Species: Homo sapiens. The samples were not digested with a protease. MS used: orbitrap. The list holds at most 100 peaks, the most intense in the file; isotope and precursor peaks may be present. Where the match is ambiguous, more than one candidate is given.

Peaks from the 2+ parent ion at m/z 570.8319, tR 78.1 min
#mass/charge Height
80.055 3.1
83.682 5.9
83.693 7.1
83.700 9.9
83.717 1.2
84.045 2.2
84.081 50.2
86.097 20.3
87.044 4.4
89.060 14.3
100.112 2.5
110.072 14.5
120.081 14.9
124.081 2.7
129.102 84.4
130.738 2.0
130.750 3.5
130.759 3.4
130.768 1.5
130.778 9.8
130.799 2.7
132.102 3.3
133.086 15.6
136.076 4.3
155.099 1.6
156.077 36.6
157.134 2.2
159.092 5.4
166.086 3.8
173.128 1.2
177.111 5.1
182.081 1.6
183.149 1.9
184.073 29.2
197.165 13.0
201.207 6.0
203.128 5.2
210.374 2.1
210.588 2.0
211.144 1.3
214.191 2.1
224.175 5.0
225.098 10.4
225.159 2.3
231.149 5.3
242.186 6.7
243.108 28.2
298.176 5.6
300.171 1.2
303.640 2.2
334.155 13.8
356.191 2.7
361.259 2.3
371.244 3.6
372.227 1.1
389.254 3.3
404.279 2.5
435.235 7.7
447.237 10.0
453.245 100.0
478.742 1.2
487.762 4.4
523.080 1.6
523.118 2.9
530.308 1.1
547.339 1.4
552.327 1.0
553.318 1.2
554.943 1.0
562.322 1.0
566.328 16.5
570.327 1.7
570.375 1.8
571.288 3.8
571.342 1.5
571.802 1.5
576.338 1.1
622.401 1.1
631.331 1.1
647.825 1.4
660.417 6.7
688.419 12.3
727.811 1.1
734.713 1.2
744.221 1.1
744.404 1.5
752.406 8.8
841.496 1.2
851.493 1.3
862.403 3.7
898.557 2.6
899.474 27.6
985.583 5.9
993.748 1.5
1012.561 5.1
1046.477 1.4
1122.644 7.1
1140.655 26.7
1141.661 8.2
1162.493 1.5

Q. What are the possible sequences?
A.
- KIFWIPLSH (prob. 99%)

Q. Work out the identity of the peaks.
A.
- 84.081: imm(K-NH3)
- 86.097: imm(L/I)
- 110.072: imm(H)
- 120.081: imm(F)
- 156.077: y1
- 159.092: imm(W)
- 183.149: int. IP-CO
- 211.144: int. IP
- 214.191: a2
- 224.175: b2-H2O
- 225.098: y2-H2O
- 225.159: b2-NH3
- 242.186: b2
- 243.108: y2
- 298.176: int. PLS
- 300.171: int. WI
- 334.155: int. FW
- 356.191: y3
- 361.259: a3
- 371.244: b3-H2O
- 372.227: b3-NH3
- 389.254: b3
- 435.235: y4-H2O
- 447.237: int. IFW
- 453.245: y4
- 562.322: prec-NH3 2+
- 566.328: y5
- 660.417: a5
- 688.419: b5
- 752.406: y6
- 898.557: b7
- 899.474: y7
- 985.583: b8
- 1012.561: y8
- 1140.655: prec
- 1141.661: prec iso1

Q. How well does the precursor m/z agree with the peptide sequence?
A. The calculated m/z equals 570.8319; accordingly, the error equals +0.1 ppm.

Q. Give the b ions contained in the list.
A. b2, b3, b5, b7 and b8.

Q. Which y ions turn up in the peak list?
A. y1, y2, y3, y4, y5, y6, y7 and y8.